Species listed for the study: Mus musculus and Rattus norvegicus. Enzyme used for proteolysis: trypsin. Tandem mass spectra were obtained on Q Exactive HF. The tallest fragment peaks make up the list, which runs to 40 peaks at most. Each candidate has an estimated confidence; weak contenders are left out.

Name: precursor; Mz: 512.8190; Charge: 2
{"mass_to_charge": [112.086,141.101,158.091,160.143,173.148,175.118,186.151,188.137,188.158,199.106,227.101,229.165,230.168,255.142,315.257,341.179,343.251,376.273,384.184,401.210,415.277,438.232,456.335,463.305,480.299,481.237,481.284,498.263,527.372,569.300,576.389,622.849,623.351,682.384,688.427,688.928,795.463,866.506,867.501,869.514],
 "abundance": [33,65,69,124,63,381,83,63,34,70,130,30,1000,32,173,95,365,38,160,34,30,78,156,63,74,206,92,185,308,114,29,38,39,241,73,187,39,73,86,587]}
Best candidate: [TMT6plex]-IIAPPER, probability 0.99
PTMs: a TMT 6/10/11-plex tag on the N-terminus; Monoisotopic mass: 1023.6280 Da; Backbone bonds with an ion: 5 of 6; Precursor neutral mass: 1023.623 Da
Matched peaks:
175.118 → y1+
401.210 → y3+
498.263 → y4+
569.300 → y5+
682.384 → y6+
343.251 → b1+
456.335 → b2+
527.372 → b3+
158.091 → y1-NH3+
384.184 → y3-NH3+
481.237 → y4-NH3+
315.257 → a1+
199.106 → internal PE-CO
227.101 → internal PE
112.086 → immonium R-NH3
230.168 → tag ion